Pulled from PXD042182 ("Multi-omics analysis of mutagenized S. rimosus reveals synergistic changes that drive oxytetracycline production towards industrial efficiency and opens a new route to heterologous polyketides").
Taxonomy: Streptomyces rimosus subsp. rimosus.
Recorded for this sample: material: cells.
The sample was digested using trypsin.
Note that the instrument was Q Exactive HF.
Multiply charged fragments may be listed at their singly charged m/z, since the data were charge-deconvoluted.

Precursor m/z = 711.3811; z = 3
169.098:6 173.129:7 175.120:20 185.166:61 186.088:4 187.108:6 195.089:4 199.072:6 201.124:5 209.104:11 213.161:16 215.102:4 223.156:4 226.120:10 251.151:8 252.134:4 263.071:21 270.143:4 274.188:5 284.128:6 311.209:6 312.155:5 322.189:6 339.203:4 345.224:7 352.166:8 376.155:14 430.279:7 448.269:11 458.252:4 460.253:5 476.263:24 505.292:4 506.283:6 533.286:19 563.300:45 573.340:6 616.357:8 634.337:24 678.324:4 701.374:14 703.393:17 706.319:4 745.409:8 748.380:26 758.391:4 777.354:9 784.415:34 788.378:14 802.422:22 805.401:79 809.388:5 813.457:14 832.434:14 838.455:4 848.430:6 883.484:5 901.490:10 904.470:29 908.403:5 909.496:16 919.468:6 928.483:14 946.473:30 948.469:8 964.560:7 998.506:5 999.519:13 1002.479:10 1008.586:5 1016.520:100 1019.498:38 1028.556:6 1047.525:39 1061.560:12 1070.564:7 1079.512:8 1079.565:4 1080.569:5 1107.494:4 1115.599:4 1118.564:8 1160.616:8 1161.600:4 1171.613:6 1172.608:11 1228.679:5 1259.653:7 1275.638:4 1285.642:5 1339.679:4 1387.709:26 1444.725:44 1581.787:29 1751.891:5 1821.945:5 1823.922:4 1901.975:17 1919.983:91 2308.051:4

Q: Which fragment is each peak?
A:
- y1+, 175.120
- y4+, 506.283
- y5+, 563.300
- y6+, 634.337
- y7+, 748.380
- y8+, 805.401
- y9+, 904.470
- y10+, 1019.498
- y11+, 1118.564
- y14+, 1387.709
- y15+, 1444.725
- y16+, 1581.787
- y18+, 1751.891
- y20+, 1919.983
- b2+, 213.161
- b13+, 1228.679
- y8-NH3+, 788.378
- y10-NH3+, 1002.479
- y20-H2O+, 1901.975
- a2+, 185.166
- internal PA, 169.098
- internal TV-CO, 173.129
- internal NA, 186.088
- internal VD-CO, 187.108
- internal HG, 195.089
- internal TV, 201.124
- internal VD, 215.102
- internal LH-CO, 223.156
- internal PAG, 226.120
- internal LH, 251.151
- internal IPAG, 339.203
- internal PAGLH, 476.263
- internal PAGLHG, 533.286

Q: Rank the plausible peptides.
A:
1. VIPAGLHGPATVDVGNAGTVMR [very strong]

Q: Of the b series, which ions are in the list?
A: b2 and b13.

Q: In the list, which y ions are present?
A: y1, y4, y5, y6, y7, y8, y9, y10, y11, y14, y15, y16, y18 and y20.

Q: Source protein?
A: 3-phosphoshikimate 1-carboxyvinyltransferase (aroA1, A0ABY3Z0P3), residues 96 to 117.

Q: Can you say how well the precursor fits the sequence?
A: m/z (calc) = 711.3809; error = +0.3 ppm.